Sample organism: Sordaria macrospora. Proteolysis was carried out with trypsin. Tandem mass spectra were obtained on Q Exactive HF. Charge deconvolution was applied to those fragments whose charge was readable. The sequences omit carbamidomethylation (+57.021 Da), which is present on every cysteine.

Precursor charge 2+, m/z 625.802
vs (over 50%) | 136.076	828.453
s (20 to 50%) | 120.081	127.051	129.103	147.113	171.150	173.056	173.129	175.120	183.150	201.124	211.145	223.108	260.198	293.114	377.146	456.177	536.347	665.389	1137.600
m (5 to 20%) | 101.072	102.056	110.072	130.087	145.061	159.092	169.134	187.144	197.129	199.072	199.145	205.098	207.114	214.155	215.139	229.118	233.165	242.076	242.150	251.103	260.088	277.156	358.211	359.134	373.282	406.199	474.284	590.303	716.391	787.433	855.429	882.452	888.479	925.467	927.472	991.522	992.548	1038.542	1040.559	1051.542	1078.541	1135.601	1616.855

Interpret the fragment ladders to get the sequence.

Precursor m/z 625.802, charge 2+, neutral mass 1249.589 Da.

y series, C-terminal end first, starting from the mass of water plus a proton (19.018):
y1 147.113: +128.095 = K
y2 260.198: +113.085 = L/I
y3 373.282: +113.084 = L/I
y4 536.347: +163.065 = Y
y5 665.389: +129.042 = E
y6 828.453: +163.064 = Y
y7 991.522: +163.069 = Y
y8 1078.541: +87.019 = S
From the last y ion to the intact peptide (MH+): 172.06 = a gap that may be D + G (this step gives no order)

The b ions, taken from the N-terminus, build up from a proton (1.007):
b2 173.056: +172.049 = a gap that may be D + G (this step gives no order)
b3 260.088: +87.032 = S

Result: (172.049 Da)SYYEYLLK, incomplete where a mass is shown. L stands for leucine or isoleucine, which have the same mass.

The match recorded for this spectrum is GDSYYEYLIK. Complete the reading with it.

172.049: GD, 172.048 by calculation
Calculated mass 1249.587 Da; observed 1249.589 Da.

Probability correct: 0.99
Fragment ions:
102.056,imm(E)
129.103,y1-H2O
130.087,y1-NH3
136.076,imm(Y)
145.061,a2
147.113,y1
173.056,b2
242.076,b3-H2O
260.088,b3
260.198,y2
373.282,y3
406.199,int EYL
456.177,int YYE
536.347,y4
665.389,y5
828.453,y6
991.522,y7
1078.541,y8